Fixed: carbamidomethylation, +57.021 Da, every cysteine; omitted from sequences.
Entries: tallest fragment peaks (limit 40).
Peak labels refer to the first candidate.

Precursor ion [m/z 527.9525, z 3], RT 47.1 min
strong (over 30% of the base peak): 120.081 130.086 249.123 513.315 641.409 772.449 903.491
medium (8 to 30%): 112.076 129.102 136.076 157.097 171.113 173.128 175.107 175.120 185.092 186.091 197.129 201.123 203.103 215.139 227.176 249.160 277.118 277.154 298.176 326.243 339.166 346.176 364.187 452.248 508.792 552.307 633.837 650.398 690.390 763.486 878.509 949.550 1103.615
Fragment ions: y1 = 175.120; y4 = 513.315; y5 = 641.409; y6 = 772.449; y7 = 903.491; y7++ = 452.248; y8++ = 508.792; y9 = 1103.615; y9++ = 552.307; y10++ = 633.837; y11++ = 690.390; b2 = 203.103; b2-H2O = 185.092; b3-H2O = 298.176; a2 = 175.107; int SL-CO = 173.128; int TL-H2O = 197.129; int SL = 201.123; int TL = 215.139; int LY-CO = 249.160; int LY = 277.154; int LYS-H2O = 346.176; int LYS = 364.187; Y immonium = 136.076
Sequence: TTLYSLMMKPIQR
Conf.: 0.99
Precursor error: -3.9 ppm
Backbone bonds with an ion: 9 of 12
Protein match: Rho guanine nucleotide exchange factor 10 (ARHGEF10, O15013)
Residues: 554-566
Taxon: Homo sapiens
Observed mass: 1580.836 Da

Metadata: The sample is from Homo sapiens. The enzyme used for digestion was trypsin. Spectra were acquired by HCD fragmentation.